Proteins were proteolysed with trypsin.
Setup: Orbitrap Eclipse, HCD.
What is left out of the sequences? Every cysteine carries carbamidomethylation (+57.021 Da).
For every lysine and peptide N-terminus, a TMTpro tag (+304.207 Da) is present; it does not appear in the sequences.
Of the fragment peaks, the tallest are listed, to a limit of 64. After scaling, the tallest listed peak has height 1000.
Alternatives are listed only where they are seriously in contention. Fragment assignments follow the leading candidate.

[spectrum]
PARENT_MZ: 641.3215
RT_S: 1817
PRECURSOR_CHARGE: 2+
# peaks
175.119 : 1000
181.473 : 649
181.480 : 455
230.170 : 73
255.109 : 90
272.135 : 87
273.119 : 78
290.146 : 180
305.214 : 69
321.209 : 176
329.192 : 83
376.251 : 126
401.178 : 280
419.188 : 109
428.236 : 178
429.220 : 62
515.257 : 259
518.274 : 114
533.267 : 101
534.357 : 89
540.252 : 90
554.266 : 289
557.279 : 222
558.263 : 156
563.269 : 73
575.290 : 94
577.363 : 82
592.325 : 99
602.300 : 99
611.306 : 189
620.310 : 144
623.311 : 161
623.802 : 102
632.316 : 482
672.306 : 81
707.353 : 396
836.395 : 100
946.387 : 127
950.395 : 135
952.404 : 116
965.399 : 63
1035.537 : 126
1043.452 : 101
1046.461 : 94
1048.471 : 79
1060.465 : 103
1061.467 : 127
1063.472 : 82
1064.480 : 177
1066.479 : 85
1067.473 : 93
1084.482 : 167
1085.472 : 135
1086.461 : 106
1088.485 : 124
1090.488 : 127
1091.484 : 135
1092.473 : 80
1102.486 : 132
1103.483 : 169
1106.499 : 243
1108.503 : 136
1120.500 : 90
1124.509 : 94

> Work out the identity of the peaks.
175.119 y1 +R
290.146 y2 +D
575.290 y4 +ER
376.251 b1 +A
592.325 b3 +SE
707.353 b4 +D
836.395 b5 +E
554.266 b7++ +RD
272.135 y2-H2O
273.119 y2-NH3
428.236 y3-H2O
429.220 y3-NH3
557.279 y4-H2O
558.263 y4-NH3
672.306 y5-H2O
401.178 y6-H2O++
1090.488 b7-NH3
632.316 precursor-H2O++
305.214 intact tag
1091.484 b7-NH3 iso1

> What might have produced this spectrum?
ASEDERDR
Reliability: 0.98

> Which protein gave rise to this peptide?
Tropomyosin 1, alpha (Tpm1, F8WID5, Mus musculus), residues 52 to 59.

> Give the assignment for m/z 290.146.
The identity of the m/z 290.146 peak is y2: the last 2 residues (DR), charge 1+.

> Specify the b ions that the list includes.
b1, b3, b4, b5 and b7.

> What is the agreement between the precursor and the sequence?
The mass error is +0.2 ppm, as the calculated m/z is 641.3214.